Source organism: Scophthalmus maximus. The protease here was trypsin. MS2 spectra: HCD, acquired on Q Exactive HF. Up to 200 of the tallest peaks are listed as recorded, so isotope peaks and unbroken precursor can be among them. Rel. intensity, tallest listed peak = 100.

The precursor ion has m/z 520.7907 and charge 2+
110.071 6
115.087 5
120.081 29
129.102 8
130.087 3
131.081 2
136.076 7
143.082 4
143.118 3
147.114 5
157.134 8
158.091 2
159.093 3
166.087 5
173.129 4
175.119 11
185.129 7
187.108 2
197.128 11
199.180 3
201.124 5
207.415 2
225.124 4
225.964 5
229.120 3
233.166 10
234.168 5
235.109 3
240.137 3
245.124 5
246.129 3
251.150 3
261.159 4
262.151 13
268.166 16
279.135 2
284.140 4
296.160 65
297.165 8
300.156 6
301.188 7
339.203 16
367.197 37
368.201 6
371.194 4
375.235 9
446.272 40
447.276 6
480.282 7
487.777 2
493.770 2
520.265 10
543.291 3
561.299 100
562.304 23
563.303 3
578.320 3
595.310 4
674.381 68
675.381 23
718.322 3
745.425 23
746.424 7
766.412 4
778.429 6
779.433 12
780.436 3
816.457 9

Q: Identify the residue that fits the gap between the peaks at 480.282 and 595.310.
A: Observed difference: 115.028. Matching residue: aspartate (D). Residue mass: 115.027.

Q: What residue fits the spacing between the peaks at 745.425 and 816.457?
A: They sit 71.032 apart, and that matches alanine (A) (residue mass 71.037).

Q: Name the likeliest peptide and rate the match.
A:
1. [Gln->pyro-Glu]-QLAALDAISR (prob. 0.99)

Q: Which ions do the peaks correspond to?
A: 175.119 = y(1), 262.151 = y(2), 375.235 = y(3), 446.272 = y(4), 561.299 = y(5), 674.381 = y(6), 745.425 = y(7), 816.457 = y(8), 225.124 = b(2), 296.160 = b(3), 367.197 = b(4), 480.282 = b(5), 595.310 = b(6), 779.433 = b(8), 158.091 = y(1)-17, 245.124 = y(2)-17, 543.291 = y(5)-18, 279.135 = b(3)-17, 197.128 = a(2), 268.166 = a(3), 339.203 = a(4), 115.087 = internal AA-28, 143.082 = internal AA, 157.134 = internal LA-28, 173.129 = internal IS-28, 185.129 = internal LA, 201.124 = internal IS, 229.120 = internal LD, 300.156 = internal ALD, 371.194 = internal AALD, 297.165 = b(3) isotope, 368.201 = b(4) isotope, 447.276 = y(4) isotope, 562.304 = y(5) isotope, 563.303 = y(5) 2nd isotope, 675.381 = y(6) isotope, 746.424 = y(7) isotope, 780.436 = b(8) isotope

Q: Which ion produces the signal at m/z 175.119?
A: Ion: y(1). m/z: 175.119. Corresponds to the last residue (R), charge 1+.

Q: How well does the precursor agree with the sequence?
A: Calculated m/z 520.7904 implies an error of +0.6 ppm.

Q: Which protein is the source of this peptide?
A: Putative C-type lectin domain family 10 member A-like (SMAX5B_004486, A0A2U9B070), residues 268 to 277 (other genes whose proteins hold it: 1).